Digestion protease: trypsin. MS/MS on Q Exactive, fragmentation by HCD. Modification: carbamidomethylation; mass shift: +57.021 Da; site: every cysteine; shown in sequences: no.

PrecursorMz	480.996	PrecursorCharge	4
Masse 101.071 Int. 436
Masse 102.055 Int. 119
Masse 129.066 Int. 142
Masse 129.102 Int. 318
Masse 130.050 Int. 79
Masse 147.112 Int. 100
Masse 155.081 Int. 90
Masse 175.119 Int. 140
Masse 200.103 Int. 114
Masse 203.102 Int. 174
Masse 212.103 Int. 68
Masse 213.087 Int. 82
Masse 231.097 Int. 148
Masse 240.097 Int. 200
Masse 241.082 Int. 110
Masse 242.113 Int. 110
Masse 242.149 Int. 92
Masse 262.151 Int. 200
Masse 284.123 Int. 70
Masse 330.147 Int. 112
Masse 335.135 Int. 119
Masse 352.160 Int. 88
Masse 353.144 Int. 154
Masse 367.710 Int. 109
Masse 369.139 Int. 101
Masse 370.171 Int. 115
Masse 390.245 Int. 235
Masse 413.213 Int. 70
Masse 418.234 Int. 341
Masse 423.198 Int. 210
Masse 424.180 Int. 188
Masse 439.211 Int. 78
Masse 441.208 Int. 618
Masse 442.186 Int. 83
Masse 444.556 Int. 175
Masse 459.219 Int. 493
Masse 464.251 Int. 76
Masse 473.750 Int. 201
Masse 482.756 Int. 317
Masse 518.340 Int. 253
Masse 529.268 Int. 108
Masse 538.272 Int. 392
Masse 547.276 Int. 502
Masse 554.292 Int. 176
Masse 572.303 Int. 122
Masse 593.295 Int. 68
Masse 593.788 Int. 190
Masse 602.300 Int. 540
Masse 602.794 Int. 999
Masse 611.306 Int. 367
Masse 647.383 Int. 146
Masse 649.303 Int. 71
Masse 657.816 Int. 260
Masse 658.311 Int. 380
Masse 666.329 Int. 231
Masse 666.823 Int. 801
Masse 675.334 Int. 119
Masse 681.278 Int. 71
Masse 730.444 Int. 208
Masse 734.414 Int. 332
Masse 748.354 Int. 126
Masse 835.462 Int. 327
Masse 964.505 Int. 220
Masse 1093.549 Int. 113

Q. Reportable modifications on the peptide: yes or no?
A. None to report.

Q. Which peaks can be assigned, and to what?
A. a1 101.07, Imm-E 102.06, y1 175.12, b2 200.10, internal-ET-CO 203.10, internal-ET-H2O 213.09, internal-ET 231.10, internal-LQ 242.15, y2 262.15, b3-NH3 284.12, y6++ 367.71, b4-H2O 370.17, y3 390.25, y7++ 418.23, b5-H2O 441.21, b5 459.22, y8-H2O++ 473.75, y8++ 482.76, y4 518.34, y9-H2O++ 538.27, y9++ 547.28, b6-H2O 554.29, b6 572.30, y10-H2O++ 602.30, y10-NH3++ 602.79, y10++ 611.31, y5 647.38, y11-H2O++ 666.33, y11-NH3++ 666.82, y11++ 675.33, y6 734.41, y7 835.46, y8 964.51, y9 1093.55

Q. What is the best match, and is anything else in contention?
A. QATSALQQEETSEKKSR
Confidence: 99%

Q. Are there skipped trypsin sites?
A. It contains 2, located after K14 and K15.